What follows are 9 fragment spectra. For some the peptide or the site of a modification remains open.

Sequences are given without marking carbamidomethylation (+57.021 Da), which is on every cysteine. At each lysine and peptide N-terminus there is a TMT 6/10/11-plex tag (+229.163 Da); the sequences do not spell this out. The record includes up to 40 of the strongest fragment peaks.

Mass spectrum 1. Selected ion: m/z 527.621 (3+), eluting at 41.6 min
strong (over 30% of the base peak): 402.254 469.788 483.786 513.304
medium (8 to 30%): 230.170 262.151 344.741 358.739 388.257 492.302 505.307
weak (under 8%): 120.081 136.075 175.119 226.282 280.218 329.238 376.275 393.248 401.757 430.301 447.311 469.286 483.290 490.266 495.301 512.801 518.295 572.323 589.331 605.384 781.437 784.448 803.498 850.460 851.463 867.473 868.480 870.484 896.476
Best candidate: not identified
Measured neutral mass: 1579.841 Da

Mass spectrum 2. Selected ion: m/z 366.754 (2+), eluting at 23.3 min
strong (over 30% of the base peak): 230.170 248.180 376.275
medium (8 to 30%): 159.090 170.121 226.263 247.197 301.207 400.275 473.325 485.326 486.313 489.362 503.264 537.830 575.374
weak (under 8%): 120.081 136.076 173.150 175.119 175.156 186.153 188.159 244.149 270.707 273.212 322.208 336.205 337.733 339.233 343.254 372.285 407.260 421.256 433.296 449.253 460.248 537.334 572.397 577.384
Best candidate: no confident match
Measured neutral mass: 731.493 Da

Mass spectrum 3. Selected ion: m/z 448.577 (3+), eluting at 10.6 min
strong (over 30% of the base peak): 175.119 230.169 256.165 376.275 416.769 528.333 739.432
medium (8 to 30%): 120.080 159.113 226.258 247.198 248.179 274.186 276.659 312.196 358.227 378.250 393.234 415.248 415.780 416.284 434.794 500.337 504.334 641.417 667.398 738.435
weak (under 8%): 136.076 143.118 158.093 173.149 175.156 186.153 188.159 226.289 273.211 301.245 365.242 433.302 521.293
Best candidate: unknown
Measured neutral mass: 1342.709 Da

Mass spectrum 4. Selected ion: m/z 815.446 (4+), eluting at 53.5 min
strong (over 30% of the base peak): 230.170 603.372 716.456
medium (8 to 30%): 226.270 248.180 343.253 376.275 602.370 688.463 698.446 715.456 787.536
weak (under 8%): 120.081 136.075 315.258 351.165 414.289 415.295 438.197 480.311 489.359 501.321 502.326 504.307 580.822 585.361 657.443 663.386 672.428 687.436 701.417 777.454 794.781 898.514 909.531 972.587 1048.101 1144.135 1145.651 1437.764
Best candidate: no peptide assigned
Measured neutral mass: 3257.755 Da

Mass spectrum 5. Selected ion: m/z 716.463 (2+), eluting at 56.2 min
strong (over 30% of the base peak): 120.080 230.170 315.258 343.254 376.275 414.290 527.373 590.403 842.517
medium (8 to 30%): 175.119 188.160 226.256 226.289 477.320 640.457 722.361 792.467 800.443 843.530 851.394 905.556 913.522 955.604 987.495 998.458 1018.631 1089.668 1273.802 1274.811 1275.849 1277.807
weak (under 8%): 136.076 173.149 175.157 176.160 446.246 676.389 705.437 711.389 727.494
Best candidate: IALITVTDK [possible] / IALITVDTK [unlikely]
Two adjacent residues could be the other way round.
Measured neutral mass: 1430.911 Da
Fragment annotation for the first candidate: 230.170 is cleaved tag; 315.258 is a1; 343.254 is b1; 376.275 is y1; 414.290 is b2; 527.373 is b3; 640.457 is b4; 792.467 is y5; 905.556 is y6; 1018.631 is y7; 1089.668 is y8

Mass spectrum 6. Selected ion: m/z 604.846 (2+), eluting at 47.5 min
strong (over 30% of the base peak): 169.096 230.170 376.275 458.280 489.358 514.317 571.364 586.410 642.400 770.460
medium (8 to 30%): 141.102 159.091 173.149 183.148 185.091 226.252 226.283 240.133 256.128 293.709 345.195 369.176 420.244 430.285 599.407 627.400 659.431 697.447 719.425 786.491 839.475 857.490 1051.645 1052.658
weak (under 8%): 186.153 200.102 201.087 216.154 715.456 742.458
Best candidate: unidentified
Measured neutral mass: 1207.677 Da

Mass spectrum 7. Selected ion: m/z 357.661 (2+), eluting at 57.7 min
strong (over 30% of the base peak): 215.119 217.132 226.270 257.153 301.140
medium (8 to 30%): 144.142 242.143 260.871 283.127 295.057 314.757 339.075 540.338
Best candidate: unidentified
Measured neutral mass: 713.307 Da

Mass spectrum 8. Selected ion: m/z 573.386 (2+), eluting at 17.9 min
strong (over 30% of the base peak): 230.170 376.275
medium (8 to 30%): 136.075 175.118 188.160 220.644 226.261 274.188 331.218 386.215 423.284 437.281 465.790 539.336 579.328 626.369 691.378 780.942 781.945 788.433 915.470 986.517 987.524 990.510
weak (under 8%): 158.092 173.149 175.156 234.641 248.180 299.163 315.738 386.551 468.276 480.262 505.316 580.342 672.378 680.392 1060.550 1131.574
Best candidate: unknown
Measured neutral mass: 1144.757 Da

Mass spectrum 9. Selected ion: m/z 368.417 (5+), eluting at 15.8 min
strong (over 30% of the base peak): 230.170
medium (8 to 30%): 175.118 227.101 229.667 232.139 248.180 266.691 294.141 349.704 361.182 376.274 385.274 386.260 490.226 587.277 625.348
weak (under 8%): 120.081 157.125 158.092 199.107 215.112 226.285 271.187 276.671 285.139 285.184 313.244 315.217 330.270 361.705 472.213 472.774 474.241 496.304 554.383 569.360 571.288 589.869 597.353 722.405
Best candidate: unassigned
Measured neutral mass: 1837.049 Da

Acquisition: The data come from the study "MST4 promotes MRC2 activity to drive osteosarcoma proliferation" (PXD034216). Organism: Homo sapiens. Sample details: strain: SaOS-2; material: osteosarcoma cells; tmt mix: MST4 overexpression and empty vector control, three replicates each. The digesting enzyme was trypsin. Note that the data were acquired on Orbitrap Fusion with HCD fragmentation.